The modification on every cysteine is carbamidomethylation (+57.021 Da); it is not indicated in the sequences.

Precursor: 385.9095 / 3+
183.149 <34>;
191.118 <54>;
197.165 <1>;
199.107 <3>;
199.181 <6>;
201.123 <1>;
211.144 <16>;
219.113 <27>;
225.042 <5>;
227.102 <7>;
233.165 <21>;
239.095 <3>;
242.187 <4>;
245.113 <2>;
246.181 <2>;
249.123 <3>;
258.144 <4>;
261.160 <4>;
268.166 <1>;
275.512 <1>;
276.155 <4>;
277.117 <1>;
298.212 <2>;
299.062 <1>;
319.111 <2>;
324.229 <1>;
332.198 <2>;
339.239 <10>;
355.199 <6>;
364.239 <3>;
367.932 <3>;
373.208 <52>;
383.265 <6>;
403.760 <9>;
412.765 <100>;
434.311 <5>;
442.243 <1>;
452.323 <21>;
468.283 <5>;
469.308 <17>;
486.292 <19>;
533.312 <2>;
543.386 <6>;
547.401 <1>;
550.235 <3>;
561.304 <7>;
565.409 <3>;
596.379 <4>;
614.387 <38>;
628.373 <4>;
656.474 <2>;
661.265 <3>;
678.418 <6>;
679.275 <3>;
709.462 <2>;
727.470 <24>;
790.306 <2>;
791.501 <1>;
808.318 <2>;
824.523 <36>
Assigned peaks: 276.155 is y(2), 373.208 is y(3), 486.292 is y(4), 614.387 is y(5), 727.470 is y(6), 364.239 is y(6)^2+, 824.523 is y(7), 412.765 is y(7)^2+, 275.512 is y(7)^3+, 469.308 is y(8)^2+, 219.113 is b(2), 332.198 is b(3), 258.144 is y(2)-H2O, 355.199 is y(3)-H2O, 468.283 is y(4)-H2O, 596.379 is y(5)-H2O, 709.462 is y(6)-H2O, 403.760 is y(7)-H2O^2+, 191.118 is a(2), 183.149 is int. LP-CO, 199.107 is int. PE-CO, 211.144 is int. LP, 227.102 is int. PE, 233.165 is int. FL-CO, 242.187 is int. IK, 261.160 is int. FL, 324.229 is int. LPI, 339.239 is int. PIK, 452.323 is int. LPIK, 678.418 is int. PIKLPE
Proposed peptides:
- AFLPIKLPEK - 99%
Modifications: none
Mass error: +0.3 ppm
Bonds covered: 7 of 9
Protein match: Protein TASOR (TASOR, Q9UK61)
Location: 381-390
Organism: Homo sapiens
Precursor neutral mass: 1154.707 Da
Order taken from the database: A1-F2, E9-K10

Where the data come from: The analysed material came from Homo sapiens. Conditions of this sample: run type: fraction series; material: cell lysate tryptic digest; method: 2D SCX-RP UHPLC-MS/MS, long gradients; fraction: SCX 100 mM salt step. Digestion protease: trypsin. These are HCD spectra.